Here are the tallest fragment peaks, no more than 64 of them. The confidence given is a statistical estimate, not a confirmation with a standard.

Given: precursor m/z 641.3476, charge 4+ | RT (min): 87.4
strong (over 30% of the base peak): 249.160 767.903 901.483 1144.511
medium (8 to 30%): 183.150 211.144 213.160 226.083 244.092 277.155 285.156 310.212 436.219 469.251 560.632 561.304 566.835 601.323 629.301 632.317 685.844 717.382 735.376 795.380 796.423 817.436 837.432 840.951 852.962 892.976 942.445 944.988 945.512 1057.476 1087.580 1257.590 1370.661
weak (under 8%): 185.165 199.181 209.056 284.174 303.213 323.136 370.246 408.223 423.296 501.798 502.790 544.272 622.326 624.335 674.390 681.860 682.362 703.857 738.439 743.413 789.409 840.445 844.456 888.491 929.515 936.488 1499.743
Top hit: LYIGNLSPAVTADDLRQLFGDRK 99%
Modified residues: none
Monoisotopic mass: 2561.3602 Da
Precursor error: +0.4 ppm
Taxon: Homo sapiens
Identified fragments:
ion	m/z
y2+	303.21
y5+	622.33
y9++	566.84
y10++	624.34
y11++	681.86
y12++	717.38
y13++	767.90
y14++	817.44
y15++	852.96
y16++	901.48
y16+++	601.32
y17++	944.99
b2+	277.16
b5+	561.30
b6+	674.39
b9+	929.52
y15-NH3++	844.46
y16-NH3++	892.98
y17-NH3++	936.49
b5-NH3+	544.27
b7-H2O+	743.41
a2+	249.16
int IGN	285.16
y11++ M+1	682.36

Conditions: Sample organism: Homo sapiens. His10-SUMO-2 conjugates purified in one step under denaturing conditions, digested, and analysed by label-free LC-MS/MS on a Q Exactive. Recorded for this sample: strain: U2OS; extract: His10-SUMO-2 conjugate purification (denaturing). The digest was prepared with trypsin. Method used for fragmentation: HCD.